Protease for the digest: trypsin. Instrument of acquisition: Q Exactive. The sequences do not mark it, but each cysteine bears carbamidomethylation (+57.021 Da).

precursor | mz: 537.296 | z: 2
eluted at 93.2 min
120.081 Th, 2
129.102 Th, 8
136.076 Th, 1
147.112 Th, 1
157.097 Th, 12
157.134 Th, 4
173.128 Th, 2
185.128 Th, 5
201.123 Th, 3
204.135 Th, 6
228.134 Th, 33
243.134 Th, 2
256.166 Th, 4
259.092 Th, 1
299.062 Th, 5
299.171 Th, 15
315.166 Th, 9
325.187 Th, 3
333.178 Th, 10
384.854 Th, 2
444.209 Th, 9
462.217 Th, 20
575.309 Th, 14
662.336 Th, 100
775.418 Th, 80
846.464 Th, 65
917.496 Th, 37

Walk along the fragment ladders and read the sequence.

At charge 2+, a precursor m/z of 537.296 gives a neutral mass of 1072.577 Da.

Take water plus a proton (19.018) as the start and read the y series from the C-terminus:
y1 147.112: +128.094 = K
y2 204.135: +57.023 = G
y3 333.178: +129.043 = E
y4 462.217: +129.039 = E
y5 575.309: +113.092 = L/I
y6 662.336: +87.027 = S
y7 775.418: +113.082 = L/I
y8 846.464: +71.046 = A
y9 917.496: +71.032 = A
Going from the last y ion to the whole peptide (MH+): 156.09 = a gap that could be R, or G + V

b-ion ladder, read starting at the N-terminus, from a single proton (1.007):
b(n) 157.097: +156.090 = a gap that could be R, or G + V
b(n) 228.134: +71.037 = A
b(n) 299.171: +71.037 = A

Partial sequence: [156.090 Da]AALSLEEGK. Any L could be I.

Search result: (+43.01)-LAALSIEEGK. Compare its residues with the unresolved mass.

Gap 156.090 -> (+43.01)-L (156.090)
The peptide's calculated mass is 1072.576 Da.

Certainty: strong
Annotated peaks:
mz,ion
662.336,y6
775.418,y7
846.464,y8
917.496,y9
228.134,b2
462.217,y4
299.171,b3
575.309,y5
157.097,b1
333.178,y3
444.209,y4-H2O
315.166,y3-H2O
129.102,a1
204.135,y2
185.128,int AL
157.134,int AL-CO
256.166,int AAL
201.123,int LS
173.128,int LS-CO
243.134,int IE
259.092,int EE
147.112,y1